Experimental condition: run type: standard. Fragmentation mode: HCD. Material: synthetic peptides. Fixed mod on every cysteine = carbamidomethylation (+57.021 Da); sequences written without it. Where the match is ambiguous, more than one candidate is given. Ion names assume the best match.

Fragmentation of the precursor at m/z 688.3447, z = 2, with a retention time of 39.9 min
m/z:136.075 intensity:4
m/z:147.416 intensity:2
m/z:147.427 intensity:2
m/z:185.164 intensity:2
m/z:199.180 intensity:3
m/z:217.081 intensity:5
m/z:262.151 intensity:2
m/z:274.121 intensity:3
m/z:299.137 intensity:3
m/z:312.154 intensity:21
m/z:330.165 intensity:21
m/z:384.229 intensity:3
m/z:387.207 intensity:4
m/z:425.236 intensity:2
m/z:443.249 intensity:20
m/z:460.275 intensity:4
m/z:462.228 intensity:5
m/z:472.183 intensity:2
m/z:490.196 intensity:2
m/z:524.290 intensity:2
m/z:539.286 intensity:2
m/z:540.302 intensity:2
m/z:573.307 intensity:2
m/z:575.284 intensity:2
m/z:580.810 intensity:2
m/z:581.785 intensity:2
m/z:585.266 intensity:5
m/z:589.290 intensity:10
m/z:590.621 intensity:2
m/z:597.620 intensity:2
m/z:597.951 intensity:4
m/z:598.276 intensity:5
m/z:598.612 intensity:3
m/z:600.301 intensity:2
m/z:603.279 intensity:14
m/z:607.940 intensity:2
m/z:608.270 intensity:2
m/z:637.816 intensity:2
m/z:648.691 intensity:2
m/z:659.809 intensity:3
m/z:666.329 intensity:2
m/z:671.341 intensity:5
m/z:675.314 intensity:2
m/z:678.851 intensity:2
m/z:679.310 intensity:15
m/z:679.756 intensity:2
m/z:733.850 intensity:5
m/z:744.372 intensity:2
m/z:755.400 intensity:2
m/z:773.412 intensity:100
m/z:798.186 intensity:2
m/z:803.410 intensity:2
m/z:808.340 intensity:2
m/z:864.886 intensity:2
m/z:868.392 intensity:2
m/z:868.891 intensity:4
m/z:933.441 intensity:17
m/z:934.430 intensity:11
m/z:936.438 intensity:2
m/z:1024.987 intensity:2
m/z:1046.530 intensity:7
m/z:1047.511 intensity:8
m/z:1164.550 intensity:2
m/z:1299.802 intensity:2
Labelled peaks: b2+ 217.081, y2+ 262.151, internal LC 274.121, b3-H2O+ 312.154, b3+ 330.165, y7++ 387.207, b4-H2O+ 425.236, b4+ 443.249, y4+ 462.228, a5+ 575.284, b5-H2O+ 585.266, b5+ 603.279, y7-H2O+ 755.400, y7+ 773.412, y8+ 933.441, y9+ 1046.530
Candidate peptides:
* DTILCPTIAESR - 99%
Monoisotopic mass: 1374.6813 Da
Precursor mass error: -4.7 ppm
Intensity explained: 61%
Cleavages seen: 6 of 11